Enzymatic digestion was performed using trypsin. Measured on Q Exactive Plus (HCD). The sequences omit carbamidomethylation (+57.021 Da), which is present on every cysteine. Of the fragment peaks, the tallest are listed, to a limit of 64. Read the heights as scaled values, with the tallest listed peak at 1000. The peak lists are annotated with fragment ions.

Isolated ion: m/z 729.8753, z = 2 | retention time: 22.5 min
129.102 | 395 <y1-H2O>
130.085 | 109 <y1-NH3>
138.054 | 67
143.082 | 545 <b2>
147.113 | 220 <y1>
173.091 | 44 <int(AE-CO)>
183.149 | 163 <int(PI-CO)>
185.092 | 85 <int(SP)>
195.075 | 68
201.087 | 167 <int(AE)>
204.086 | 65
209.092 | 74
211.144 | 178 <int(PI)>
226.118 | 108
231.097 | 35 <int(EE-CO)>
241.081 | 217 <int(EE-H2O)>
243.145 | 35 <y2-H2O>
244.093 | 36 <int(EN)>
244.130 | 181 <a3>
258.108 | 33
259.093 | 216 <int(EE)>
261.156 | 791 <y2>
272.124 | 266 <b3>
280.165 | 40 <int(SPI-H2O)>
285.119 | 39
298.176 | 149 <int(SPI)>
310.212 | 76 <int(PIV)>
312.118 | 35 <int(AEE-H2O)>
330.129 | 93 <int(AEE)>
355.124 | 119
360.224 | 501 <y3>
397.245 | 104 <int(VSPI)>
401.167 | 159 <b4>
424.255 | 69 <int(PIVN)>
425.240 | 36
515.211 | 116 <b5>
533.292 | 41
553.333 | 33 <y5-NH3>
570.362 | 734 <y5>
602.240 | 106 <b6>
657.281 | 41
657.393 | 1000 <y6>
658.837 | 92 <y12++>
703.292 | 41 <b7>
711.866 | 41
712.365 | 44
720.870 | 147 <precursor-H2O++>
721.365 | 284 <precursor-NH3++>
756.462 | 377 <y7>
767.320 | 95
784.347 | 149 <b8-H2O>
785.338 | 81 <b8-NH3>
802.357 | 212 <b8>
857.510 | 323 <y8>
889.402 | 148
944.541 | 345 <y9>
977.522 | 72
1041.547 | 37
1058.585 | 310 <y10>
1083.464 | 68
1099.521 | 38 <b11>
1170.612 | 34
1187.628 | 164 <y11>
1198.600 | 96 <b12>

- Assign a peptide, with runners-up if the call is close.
  - AAEENSTVSPIVNK | very strong, 99%

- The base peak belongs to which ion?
  Assignment for m/z 657.393: y6, i.e. the last 6 residues (SPIVNK), charge 1+.